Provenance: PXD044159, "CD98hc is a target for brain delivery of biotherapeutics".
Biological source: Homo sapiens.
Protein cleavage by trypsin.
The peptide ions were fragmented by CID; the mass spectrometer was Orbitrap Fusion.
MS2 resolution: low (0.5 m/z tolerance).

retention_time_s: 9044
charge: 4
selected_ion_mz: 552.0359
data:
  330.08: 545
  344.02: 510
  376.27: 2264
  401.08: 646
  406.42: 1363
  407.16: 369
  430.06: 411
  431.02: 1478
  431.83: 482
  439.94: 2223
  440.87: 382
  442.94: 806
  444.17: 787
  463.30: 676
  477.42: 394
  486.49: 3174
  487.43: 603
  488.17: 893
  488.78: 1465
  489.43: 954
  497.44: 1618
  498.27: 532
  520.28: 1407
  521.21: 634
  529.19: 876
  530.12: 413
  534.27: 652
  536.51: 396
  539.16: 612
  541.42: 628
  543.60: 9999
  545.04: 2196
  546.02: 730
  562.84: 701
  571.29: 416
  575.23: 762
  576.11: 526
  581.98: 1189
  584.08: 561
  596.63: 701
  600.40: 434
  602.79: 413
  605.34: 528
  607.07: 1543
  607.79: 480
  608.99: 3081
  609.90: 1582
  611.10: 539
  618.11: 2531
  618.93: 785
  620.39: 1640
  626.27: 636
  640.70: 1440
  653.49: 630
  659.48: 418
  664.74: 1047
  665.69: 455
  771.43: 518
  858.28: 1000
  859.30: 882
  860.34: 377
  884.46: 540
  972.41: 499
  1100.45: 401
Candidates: {"DDVAQTDLLQIDPNFGSK(tmt)": "99%"}
Mods: a TMT 6/10/11-plex tag on K18; Chemical formula: C93[13C]4H154N23[15N]O34; Calculated monoisotopic mass: 2204.1164 Da; Error: -0.9 ppm; Bond coverage: 10 of 17; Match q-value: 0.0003; Source protein: Amino acid transporter heavy chain SLC3A2 (SLC3A2, P08195); Location: 270-287; Organism: Homo sapiens; Precursor neutral mass: 2204.114 Da
Matched peaks: b3 (330.08); y1 (376.27); b4 (401.08); y6²⁺ (439.94); y2 (463.30); b9²⁺ (486.49); y7²⁺ (497.44); y3 (520.28); y3+i (521.21); b5 (529.19); b5+i (530.12); b11²⁺ (607.07); y9-H2O²⁺ (608.99); y9²⁺ (618.11); b12²⁺ (664.74); b8 (858.28)